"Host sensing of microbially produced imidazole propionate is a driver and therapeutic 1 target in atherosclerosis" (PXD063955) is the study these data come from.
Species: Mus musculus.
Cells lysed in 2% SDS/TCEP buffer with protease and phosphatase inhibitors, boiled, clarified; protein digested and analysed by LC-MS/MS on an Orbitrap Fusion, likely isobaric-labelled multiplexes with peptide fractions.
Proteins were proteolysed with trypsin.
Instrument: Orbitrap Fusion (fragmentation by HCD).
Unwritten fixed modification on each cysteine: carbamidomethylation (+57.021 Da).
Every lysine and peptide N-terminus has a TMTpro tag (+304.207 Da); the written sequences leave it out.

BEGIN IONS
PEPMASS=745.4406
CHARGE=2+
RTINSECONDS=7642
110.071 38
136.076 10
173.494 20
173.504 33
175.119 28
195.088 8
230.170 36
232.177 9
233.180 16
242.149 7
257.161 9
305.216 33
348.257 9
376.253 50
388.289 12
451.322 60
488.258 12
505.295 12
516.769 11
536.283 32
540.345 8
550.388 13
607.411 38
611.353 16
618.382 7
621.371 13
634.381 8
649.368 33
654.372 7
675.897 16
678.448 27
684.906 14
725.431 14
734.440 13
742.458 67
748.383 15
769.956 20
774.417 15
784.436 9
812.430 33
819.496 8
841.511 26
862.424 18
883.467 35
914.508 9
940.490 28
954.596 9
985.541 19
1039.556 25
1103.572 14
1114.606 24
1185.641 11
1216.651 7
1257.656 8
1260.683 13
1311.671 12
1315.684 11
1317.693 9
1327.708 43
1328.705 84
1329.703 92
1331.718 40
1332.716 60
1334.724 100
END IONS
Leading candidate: ACLYAGVK
Probability correct: 99%
Other possibilities: none found
Mods: only the fixed ones
Formula: C55[13C]14H114N12[15N]4O17S
Calculated monoisotopic mass: 1488.8620 Da
Precursor mass error: +3.1 ppm
Matched intensity: 31%
Bonds covered: 7 of 7
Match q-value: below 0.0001
Precursor neutral mass: 1488.867 Da
Residues whose order the peaks leave open: none
Annotation: 451.32 is y1 | 376.25 is b1 | 607.41 is y3 | 883.47 is b5 | 812.43 is b4 | 305.22 is tag ion | 649.37 is b3 | 536.28 is b2 | 940.49 is b6 | 678.45 is y4 | 841.51 is y5 | 1039.56 is b7 | 550.39 is y2 | 621.37 is a3 | 136.08 is Y immonium | 348.26 is a1 | 784.44 is a4 | 954.60 is y6
Further peaks fit a co-eluting peptide: AEAGDNLGALVR (2+, m/z 745.42): 175.12 is y1 | 505.30 is b2 | 742.46 is y7 | 748.38 is b5 | 862.42 is b6 | 914.51 is y9 | 985.54 is y10 | 1103.57 is b9 | 1216.65 is b10